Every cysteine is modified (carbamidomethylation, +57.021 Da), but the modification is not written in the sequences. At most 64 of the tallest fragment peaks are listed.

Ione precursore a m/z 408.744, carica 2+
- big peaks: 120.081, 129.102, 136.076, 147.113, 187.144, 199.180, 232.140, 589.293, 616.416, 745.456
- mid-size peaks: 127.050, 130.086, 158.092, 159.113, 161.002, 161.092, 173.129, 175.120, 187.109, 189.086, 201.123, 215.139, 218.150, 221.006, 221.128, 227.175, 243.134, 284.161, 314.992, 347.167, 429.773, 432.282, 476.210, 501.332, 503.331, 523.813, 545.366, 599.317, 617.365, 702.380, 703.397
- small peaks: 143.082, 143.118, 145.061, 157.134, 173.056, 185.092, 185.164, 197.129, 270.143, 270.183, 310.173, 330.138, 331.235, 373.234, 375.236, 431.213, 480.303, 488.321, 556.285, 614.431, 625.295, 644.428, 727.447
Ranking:
#1 GDVITIAK [90%]
Mods: none | Share of listed intensity explained: 15% | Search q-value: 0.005 | Order not fixed by the main ion series: G1-D2
Assigned peaks:
y1	147.113
y2	218.150
y3	331.235
y4	432.282
y5	545.366
b2	173.056
y1-H2O	129.102
y1-NH3	130.086
y2-NH3	201.123
a2	145.061

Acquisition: Recorded for this sample: organism: Metallosphaera javensis; material: whole cells; treatment: none (host monoculture). The peptides result from digestion with trypsin. Fragmentation by HCD; spectra measured on Orbitrap Exploris 480.